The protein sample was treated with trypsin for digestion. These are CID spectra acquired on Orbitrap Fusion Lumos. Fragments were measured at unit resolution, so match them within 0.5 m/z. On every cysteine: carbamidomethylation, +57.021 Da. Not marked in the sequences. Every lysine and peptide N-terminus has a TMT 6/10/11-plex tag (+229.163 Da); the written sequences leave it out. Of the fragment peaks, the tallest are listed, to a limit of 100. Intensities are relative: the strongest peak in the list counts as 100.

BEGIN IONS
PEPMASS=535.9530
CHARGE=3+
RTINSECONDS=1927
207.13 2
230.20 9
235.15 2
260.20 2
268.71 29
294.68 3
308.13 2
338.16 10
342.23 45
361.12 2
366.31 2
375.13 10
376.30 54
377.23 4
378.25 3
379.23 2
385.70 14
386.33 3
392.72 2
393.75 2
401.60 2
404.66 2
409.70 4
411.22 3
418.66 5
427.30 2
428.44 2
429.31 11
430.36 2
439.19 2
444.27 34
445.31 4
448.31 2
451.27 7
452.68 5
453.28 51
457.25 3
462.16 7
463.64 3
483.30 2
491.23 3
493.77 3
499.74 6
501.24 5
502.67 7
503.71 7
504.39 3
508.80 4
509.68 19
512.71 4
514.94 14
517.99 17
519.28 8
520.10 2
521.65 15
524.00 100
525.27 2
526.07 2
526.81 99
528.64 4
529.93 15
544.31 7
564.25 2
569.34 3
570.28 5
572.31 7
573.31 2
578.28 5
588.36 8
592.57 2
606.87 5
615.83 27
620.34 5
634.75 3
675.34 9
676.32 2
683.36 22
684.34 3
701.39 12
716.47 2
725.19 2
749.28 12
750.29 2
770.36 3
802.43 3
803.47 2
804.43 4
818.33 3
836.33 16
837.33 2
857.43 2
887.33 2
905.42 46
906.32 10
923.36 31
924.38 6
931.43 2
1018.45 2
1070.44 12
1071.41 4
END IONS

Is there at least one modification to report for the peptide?
Negative.

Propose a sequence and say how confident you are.
* ALSAETESHIYR	confident

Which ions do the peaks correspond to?
y2 338.16, a2 386.33, y7-H2O++ 444.27, y3 451.27, y7++ 453.28, b8++ 509.68, y8++ 517.99, prec-H2O+++ 529.93, b4 572.31, b4 iso1 573.31, b9++ 578.28, y5 675.34, y5 iso1 676.32, b5-H2O 683.36, b5-H2O iso1 684.34, b5 701.39, b6 802.43, y6 804.43, y7 905.42, y7 iso1 906.32, b7 931.43, b8 1018.45

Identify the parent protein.
Transmembrane reductase CYB561D2 (CYB561D2, O14569), residues 2 to 13.

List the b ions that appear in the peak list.
b4, b5, b6, b7, b8 and b9.

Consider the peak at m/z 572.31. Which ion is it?
That's b4 at m/z 572.31, in other words the first 4 residues (ALSA), charge 1+.